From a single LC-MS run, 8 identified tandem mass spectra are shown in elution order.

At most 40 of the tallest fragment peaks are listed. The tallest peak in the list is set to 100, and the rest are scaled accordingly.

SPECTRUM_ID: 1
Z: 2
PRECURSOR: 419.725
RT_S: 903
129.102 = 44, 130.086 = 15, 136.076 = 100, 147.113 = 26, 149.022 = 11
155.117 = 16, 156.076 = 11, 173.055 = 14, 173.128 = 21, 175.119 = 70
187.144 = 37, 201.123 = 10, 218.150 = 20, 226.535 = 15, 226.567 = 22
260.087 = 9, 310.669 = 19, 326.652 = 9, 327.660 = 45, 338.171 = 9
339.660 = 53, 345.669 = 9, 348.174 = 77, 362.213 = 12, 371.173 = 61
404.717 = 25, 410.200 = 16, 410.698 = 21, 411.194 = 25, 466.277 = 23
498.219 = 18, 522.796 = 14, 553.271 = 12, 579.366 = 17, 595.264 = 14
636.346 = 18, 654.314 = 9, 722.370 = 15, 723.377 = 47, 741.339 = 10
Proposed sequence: DGSLYKR
Match confidence: 95%
Explained intensity: 24%
Cleavages seen: 5 of 6
Organism: Fervidobacterium changbaicum
Identified fragments:
immonium Y	136.076
b(2)	173.055
y(1)	175.119
b(3)	260.087
y(6)^2	362.213
y(3)	466.277
y(4)	579.366

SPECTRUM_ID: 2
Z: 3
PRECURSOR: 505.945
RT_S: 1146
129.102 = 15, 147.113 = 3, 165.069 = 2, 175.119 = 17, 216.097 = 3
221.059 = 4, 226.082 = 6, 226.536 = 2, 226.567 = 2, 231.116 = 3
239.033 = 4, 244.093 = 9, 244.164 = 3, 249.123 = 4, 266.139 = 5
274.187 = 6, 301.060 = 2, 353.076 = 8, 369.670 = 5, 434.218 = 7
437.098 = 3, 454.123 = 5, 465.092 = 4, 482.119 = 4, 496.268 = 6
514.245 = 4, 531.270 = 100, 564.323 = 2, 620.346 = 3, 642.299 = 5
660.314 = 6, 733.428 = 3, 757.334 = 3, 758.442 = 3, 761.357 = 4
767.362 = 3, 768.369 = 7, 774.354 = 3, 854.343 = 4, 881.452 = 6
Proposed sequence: M[Oxidation]QLGNVVKEEKPK
Match confidence: 90%
Explained intensity: 11%
Cleavages seen: 4 of 12
Organism: Fervidobacterium changbaicum
Identified fragments:
y(1)-H2O	129.102
y(1)	147.113
y(2)	244.164
y(10)^2	564.323
b(6)-NH3	642.299
y(6)	758.442

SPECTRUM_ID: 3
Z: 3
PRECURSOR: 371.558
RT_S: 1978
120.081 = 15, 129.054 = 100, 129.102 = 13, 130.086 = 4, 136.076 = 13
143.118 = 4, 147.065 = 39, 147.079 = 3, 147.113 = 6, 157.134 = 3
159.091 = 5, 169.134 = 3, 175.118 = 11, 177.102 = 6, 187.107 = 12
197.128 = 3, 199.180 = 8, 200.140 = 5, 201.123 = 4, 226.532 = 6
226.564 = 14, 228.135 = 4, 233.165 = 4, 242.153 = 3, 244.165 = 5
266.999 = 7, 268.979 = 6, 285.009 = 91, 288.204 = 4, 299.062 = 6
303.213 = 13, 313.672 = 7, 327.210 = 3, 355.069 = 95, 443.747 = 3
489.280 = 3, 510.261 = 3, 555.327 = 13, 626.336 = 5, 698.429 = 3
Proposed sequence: LIFLHADKR
Match confidence: 90%
Explained intensity: 12%
Cleavages seen: 5 of 8
Organism: Fervidobacterium changbaicum
Identified fragments:
immonium F	120.081
y(1)	175.118
a(2)	199.180
y(2)	303.213
y(5)^2	313.672
y(7)^2	443.747
y(4)	489.280
y(5)	626.336

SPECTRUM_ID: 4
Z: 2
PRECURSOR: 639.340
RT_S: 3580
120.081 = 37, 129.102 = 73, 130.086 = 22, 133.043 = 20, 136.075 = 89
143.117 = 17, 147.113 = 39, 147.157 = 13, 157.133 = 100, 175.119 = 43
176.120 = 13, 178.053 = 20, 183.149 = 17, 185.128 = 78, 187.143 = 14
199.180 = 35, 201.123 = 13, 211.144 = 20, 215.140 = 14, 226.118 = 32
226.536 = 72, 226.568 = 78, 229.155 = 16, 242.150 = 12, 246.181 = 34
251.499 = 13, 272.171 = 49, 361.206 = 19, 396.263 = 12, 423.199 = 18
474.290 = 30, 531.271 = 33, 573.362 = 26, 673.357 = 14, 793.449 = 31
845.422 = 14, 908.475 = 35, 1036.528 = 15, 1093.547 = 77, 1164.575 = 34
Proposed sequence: LAGGADGYVLDVK
Match confidence: 99%
Explained intensity: 55%
Cleavages seen: 10 of 12
Organism: Fervidobacterium changbaicum
Identified fragments:
y(1)-H2O	129.102
y(1)-NH3	130.086
immonium Y	136.075
y(1)	147.113
a(2)	157.133
b(2)	185.128
y(2)-NH3	229.155
b(3)	242.150
y(2)	246.181
y(3)	361.206
y(4)	474.290
y(5)	573.362
y(7)	793.449
y(8)	908.475
y(10)	1036.528
y(11)	1093.547
y(12)	1164.575

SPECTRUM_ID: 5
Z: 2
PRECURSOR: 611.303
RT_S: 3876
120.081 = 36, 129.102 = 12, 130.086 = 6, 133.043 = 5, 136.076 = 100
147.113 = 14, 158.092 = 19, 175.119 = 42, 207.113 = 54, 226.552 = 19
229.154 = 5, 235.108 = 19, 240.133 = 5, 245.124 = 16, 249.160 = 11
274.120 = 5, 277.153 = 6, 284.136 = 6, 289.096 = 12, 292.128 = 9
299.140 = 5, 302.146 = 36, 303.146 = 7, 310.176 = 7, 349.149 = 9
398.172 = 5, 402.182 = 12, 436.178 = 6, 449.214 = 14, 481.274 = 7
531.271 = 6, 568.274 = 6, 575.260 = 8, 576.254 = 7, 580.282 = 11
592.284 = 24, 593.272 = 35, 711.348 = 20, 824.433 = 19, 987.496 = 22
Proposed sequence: AYYLC[Carbamidomethyl]QLYK
Match confidence: 99%
Explained intensity: 44%
Cleavages seen: 5 of 8
Organism: Fervidobacterium changbaicum
Identified fragments:
y(1)-H2O	129.102
y(1)-NH3	130.086
immonium C(cam)	133.043
immonium Y	136.076
y(1)	147.113
a(2)	207.113
b(2)	235.108
y(2)	310.176
b(3)	398.172
LC[Carbamidomethyl]Q internal	402.182
y(5)	711.348
y(6)	824.433
y(7)	987.496

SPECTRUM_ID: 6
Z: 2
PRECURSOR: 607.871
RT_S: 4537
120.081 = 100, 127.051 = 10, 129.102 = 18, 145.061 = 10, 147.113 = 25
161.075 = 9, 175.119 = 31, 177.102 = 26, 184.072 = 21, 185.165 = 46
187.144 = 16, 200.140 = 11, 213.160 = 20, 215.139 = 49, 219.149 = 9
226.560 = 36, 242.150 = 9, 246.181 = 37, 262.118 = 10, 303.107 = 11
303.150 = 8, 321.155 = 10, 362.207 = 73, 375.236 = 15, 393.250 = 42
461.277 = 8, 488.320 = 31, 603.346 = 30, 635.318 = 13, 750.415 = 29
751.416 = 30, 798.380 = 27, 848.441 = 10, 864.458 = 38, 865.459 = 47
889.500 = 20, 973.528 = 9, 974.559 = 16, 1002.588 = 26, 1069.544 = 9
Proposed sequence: IVLSDVSLQLK
Match confidence: 90%
Explained intensity: 16%
Cleavages seen: 3 of 10
Organism: Fervidobacterium changbaicum
Identified fragments:
y(1)-H2O	129.102
y(1)	147.113
a(2)	185.165
b(2)	213.160
y(8)	889.500
y(9)	1002.588

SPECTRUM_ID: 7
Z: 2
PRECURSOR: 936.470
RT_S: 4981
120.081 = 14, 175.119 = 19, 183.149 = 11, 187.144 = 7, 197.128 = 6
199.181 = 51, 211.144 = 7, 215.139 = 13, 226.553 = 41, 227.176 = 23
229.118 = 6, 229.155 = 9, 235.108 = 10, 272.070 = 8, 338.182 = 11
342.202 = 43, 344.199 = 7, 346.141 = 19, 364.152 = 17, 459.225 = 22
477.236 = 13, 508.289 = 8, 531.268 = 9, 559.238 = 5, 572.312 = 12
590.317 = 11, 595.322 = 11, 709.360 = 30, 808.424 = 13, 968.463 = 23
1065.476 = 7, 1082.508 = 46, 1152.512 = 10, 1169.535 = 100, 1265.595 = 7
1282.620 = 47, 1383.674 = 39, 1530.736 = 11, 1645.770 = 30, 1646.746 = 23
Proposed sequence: IIDFTLSNC[Carbamidomethyl]VNSGIYR
Match confidence: 99%
Explained intensity: 81%
Cleavages seen: 13 of 15
Organism: Fervidobacterium changbaicum
Identified fragments:
immonium F	120.081
y(1)	175.119
TL-CO internal	187.144
TL-H2O internal	197.128
a(2)	199.181
TL internal	215.139
b(2)	227.176
ID internal	229.118
y(2)	338.182
b(3)	342.202
DFT-H2O internal	346.141
DFT internal	364.152
IDFT internal	477.236
y(4)	508.289
b(5)-H2O	572.312
b(5)	590.317
y(5)	595.322
y(6)	709.360
y(7)	808.424
y(8)	968.463
y(9)-NH3	1065.476
y(9)	1082.508
y(10)-NH3	1152.512
y(10)	1169.535
y(11)-NH3	1265.595
y(11)	1282.620
y(12)	1383.674
y(13)	1530.736
y(14)	1645.770

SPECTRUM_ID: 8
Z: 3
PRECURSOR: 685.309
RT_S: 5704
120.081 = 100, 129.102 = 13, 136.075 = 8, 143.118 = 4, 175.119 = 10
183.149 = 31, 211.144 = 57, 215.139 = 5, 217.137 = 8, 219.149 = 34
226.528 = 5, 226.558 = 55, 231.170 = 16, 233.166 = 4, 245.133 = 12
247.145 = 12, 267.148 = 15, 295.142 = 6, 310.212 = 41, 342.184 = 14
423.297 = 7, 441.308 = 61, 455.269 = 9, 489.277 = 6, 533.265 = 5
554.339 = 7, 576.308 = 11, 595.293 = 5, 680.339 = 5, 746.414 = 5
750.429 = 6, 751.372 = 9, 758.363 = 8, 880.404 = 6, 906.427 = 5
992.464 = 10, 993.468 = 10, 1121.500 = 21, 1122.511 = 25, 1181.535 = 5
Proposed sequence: FFMDGKFDWEAFGEATR
Match confidence: 90%
Explained intensity: 24%
Cleavages seen: 7 of 16
Organism: Fervidobacterium changbaicum
Identified fragments:
immonium F	120.081
y(1)	175.119
a(2)	267.148
b(2)	295.142
y(5)	533.265
y(6)	680.339
y(7)	751.372
y(8)	880.404
y(10)	1181.535

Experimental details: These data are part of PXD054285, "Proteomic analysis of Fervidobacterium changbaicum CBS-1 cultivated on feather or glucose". Organism(s): Fervidobacterium changbaicum. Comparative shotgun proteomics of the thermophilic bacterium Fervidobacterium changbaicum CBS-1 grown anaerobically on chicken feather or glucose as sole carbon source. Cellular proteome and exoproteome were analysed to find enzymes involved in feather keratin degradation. Enzymatic digestion was performed using trypsin. Instrument: Orbitrap Exploris 480.